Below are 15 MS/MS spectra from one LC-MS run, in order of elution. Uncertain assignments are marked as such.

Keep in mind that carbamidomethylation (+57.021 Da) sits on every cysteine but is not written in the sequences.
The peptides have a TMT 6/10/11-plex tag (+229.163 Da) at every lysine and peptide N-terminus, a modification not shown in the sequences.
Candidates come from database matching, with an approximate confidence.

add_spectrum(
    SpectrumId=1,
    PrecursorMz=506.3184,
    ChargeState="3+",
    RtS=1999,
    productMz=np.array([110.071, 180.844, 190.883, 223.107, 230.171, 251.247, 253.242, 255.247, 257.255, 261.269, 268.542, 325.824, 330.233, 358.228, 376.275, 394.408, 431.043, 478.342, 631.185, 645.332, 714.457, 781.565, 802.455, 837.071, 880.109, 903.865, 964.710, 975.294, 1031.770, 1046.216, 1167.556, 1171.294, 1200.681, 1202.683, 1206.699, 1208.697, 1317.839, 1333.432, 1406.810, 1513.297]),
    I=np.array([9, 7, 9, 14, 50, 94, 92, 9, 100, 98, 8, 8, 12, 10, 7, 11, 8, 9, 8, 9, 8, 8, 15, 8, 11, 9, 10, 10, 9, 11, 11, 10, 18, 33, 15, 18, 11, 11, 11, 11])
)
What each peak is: -
ID: unassigned

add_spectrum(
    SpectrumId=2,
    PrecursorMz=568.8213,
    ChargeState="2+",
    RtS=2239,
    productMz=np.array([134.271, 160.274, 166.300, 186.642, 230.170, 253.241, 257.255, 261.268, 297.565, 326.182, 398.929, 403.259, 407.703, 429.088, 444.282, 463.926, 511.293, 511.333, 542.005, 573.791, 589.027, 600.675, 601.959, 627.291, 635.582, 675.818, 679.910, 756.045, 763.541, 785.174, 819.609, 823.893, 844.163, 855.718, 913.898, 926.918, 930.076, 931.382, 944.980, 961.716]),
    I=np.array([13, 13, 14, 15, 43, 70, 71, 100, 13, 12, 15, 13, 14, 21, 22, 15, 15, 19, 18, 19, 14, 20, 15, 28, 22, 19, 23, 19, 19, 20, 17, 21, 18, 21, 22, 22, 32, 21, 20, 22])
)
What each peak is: -
ID: no confident match

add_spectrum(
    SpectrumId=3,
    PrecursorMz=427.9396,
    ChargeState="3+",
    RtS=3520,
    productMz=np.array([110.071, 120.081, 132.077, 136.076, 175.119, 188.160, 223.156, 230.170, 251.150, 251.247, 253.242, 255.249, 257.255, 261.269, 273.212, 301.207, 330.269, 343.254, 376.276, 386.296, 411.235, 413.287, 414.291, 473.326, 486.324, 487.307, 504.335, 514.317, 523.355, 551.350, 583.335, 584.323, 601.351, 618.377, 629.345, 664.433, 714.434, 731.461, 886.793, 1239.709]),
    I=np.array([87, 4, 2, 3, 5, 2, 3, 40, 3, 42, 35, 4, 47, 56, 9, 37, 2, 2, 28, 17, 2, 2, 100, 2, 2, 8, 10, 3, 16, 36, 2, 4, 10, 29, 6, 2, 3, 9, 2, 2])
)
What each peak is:
y1 +K 376.276
y2 +Q 504.335
y3 +N 618.377
y4 +L 731.461
b1 +A 301.207
b2 +I 414.291
b3 +H 551.350
b4 +L 664.433
y2-H2O 486.324
y2-NH3 487.307
y3-NH3 601.351
y4-NH3 714.434
a1 273.212
a2 386.296
a3 523.355
int. IH-CO 223.156
int. IH 251.150
immonium H 110.071
whole tag 230.170
ID: AIHLNQK
Reliability: 0.50
Next best: ALHLNQK [0.50]
Mass alone cannot separate the I and L versions.

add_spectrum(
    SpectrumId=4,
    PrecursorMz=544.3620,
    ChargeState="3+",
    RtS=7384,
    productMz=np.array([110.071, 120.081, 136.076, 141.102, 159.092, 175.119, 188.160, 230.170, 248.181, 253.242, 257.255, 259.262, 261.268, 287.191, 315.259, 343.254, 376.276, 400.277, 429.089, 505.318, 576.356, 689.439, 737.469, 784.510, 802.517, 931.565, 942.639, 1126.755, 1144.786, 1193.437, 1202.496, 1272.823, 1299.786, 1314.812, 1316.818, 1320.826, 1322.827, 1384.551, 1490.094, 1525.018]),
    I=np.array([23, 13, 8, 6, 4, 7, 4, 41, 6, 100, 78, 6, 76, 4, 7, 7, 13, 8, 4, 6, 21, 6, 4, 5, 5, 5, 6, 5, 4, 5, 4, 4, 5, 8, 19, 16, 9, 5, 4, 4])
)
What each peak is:
y1 +K 376.276
y2 +E 505.318
y3 +A 576.356
y4 +I 689.439
y5 +L 802.517
y6 +E 931.565
b1 +L 343.254
b4 +KEL 942.639
b6 +IA 1126.755
y5-H2O 784.510
a1 315.259
whole tag 230.170
ID: LKELIAEK
Reliability: 0.99

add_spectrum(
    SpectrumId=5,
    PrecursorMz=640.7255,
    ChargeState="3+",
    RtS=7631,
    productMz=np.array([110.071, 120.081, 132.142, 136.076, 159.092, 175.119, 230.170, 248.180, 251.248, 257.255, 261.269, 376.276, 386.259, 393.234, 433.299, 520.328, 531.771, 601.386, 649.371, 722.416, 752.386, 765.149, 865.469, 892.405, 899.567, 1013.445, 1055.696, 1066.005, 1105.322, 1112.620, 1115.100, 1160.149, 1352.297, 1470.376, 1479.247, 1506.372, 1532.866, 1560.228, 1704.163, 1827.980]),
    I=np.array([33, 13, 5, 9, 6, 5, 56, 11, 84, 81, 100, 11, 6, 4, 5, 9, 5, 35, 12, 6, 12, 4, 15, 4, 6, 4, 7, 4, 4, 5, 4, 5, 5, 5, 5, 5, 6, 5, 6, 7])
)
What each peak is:
y1 +K 376.276
y3 +PQ 601.386
y5 +PK 1055.696
b1 +Y 393.234
b4 +MDI 752.386
b5 +L 865.469
immonium Y 136.076
whole tag 230.170
ID: YMDILPKPQK
Reliability: 0.65

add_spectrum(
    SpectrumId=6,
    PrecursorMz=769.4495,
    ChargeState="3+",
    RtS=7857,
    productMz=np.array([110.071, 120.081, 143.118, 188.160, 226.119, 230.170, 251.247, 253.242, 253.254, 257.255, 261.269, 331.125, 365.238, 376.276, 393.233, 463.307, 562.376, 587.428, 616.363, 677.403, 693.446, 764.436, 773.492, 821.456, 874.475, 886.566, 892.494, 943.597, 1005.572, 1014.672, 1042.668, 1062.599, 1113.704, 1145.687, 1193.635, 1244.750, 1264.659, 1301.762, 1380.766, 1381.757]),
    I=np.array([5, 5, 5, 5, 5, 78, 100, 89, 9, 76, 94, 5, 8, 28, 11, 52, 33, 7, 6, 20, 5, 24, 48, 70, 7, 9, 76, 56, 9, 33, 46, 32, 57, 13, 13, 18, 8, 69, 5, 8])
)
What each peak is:
y1 +K 376.276
y2 +S 463.307
y3 +V 562.376
y4 +D 677.403
y6 +TN 892.494
y8 +LG 1062.599
b7 1244.750
y6-H2O 874.475
int. TND 331.125
whole tag 230.170
ID: VDKVAICLGTNDVSK
Reliability: 0.85

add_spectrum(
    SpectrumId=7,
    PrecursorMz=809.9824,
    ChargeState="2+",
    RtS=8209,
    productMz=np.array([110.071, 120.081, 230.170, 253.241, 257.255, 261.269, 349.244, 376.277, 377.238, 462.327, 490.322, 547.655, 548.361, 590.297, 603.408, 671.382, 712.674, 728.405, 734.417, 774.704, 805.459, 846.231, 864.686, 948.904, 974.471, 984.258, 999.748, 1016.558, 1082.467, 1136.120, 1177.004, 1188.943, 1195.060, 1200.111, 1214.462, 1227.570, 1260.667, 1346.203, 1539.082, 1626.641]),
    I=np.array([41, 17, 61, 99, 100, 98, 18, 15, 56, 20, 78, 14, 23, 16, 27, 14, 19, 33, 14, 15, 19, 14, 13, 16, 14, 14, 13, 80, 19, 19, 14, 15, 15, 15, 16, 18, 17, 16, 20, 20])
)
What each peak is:
y1 +K 376.277
y3 +AT 548.361
y5 +GE 734.417
y6 +A 805.459
y8 +PN 1016.558
b1 +F 377.238
b2 +L 490.322
b3 +I 603.408
a1 349.244
a2 462.327
immonium F 120.081
whole tag 230.170
ID: FLIPNAGEATK
Reliability: 0.95

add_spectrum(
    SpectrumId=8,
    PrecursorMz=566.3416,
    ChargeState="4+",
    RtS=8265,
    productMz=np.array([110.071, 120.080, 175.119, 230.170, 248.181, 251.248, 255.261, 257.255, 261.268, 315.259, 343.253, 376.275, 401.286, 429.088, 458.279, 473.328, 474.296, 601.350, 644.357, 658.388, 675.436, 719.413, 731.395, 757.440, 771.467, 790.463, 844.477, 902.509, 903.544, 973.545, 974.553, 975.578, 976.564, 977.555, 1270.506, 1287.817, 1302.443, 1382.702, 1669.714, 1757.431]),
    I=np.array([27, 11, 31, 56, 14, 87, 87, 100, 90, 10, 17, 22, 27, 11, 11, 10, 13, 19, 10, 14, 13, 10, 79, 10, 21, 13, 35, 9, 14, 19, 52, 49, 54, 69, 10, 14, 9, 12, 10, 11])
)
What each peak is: -
ID: unknown

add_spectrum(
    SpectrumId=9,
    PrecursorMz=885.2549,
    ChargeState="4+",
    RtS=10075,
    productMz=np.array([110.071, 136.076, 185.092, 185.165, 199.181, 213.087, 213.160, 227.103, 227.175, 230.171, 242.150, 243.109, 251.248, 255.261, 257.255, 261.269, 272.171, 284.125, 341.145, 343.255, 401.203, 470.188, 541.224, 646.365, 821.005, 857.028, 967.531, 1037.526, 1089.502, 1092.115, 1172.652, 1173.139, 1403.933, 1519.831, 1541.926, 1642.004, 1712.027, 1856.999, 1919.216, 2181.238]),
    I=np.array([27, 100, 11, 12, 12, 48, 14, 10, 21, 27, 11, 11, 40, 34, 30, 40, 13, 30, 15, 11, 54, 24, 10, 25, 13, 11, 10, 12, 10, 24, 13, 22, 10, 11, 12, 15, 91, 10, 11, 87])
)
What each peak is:
y4 401.203
b7 1541.926
b8 2+ +V 821.005
b9 +A 1712.027
b13 2181.238
b14 2+ +Y 1172.652
int. PDA 284.125
int. PEN 341.145
int. PENE 470.188
immonium H 110.071
immonium Y 136.076
whole tag 230.171
ID: SKKHEIMVAPENEYLLIVIQNPDAV
Reliability: 0.90

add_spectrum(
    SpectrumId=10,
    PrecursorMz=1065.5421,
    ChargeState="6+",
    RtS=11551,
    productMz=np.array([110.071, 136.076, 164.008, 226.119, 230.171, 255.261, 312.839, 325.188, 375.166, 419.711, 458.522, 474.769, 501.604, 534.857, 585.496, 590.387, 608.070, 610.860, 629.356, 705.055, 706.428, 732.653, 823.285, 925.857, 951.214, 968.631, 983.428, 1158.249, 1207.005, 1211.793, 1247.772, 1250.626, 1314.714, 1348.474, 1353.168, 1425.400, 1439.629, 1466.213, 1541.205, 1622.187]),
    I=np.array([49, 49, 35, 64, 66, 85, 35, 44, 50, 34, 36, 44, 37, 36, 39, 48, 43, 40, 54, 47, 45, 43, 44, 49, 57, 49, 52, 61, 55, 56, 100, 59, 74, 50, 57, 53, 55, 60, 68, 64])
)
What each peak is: -
ID: no confident match

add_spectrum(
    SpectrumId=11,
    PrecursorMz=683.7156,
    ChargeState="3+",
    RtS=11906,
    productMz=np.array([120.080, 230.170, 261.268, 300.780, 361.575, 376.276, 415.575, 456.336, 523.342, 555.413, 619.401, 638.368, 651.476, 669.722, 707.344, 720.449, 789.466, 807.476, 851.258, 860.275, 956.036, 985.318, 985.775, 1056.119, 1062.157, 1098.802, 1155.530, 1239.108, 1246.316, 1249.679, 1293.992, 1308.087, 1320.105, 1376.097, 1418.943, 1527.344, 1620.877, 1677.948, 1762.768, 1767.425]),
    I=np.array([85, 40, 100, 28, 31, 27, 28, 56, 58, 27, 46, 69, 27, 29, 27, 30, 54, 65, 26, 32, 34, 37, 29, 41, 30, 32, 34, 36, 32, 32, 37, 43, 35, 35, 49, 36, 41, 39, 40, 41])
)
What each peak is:
y1 +K 376.276
y2 +F 523.342
y3 +D 638.368
b2 +LL 456.336
b3 +Y 619.401
b4 +T 720.449
b5 +S 807.476
b5-H2O 789.466
immonium F 120.080
whole tag 230.170
ID: LLYTSFTDQLDFK
Reliability: 0.98

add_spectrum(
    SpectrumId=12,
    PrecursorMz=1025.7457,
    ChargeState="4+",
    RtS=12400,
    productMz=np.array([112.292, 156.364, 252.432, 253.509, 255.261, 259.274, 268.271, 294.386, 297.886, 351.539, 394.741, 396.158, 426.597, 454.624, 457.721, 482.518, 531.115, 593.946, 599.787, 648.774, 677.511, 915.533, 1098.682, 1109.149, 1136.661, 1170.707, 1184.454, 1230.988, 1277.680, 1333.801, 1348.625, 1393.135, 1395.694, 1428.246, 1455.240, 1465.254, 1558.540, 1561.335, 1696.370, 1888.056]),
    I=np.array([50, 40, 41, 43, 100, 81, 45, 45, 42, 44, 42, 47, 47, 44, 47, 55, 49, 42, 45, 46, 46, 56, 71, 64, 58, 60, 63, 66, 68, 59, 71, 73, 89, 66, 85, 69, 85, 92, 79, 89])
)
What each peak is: -
ID: unknown

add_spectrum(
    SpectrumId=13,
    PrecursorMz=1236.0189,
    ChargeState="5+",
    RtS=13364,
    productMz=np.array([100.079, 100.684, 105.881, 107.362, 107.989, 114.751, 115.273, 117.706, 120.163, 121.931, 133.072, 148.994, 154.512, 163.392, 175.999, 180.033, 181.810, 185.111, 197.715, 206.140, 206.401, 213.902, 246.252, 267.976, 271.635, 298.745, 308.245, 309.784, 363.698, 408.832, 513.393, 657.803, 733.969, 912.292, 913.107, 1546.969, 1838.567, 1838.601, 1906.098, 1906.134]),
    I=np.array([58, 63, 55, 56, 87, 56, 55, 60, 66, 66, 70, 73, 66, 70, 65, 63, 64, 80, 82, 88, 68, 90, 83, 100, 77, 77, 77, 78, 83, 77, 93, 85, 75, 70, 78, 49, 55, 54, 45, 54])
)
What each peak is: -
ID: none found

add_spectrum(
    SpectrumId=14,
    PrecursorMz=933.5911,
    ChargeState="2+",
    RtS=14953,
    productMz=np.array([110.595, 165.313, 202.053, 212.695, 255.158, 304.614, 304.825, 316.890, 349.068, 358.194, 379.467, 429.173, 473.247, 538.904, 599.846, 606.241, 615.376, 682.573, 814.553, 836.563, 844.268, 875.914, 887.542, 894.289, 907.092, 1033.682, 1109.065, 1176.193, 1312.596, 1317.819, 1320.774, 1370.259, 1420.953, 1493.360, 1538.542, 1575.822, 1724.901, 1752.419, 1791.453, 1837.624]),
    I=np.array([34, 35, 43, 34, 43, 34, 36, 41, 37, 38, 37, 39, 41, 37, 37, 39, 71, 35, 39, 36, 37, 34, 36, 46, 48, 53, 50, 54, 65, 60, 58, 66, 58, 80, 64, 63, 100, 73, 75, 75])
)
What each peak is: -
ID: unassigned

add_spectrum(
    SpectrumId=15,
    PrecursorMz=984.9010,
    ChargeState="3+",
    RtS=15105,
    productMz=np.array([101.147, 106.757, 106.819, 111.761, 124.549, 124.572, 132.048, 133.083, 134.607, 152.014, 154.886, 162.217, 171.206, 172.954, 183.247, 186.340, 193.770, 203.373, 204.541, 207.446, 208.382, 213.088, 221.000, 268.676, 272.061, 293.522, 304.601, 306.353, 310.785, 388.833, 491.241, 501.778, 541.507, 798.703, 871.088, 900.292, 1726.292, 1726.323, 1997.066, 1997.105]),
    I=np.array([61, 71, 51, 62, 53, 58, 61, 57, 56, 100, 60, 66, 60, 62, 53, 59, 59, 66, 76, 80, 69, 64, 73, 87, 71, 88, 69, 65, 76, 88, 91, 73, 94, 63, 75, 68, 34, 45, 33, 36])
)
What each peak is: -
ID: no peptide assigned

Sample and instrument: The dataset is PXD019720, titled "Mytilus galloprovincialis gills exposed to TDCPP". Organism(s): Mytilus galloprovincialis. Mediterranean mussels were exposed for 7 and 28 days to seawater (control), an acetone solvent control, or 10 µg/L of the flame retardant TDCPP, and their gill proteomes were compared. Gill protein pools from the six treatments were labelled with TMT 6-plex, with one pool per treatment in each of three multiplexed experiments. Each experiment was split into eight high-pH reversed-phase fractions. Sample details: run type: fraction series; material: gills; mixed conditions: control, solvent control (acetone) and TDCPP 10 µg/L at 7 and 28 days; extract: high pH reversed-phase peptide fraction; fraction: fraction 7. Protease for the digest: trypsin. MS/MS acquired on LTQ Orbitrap Elite.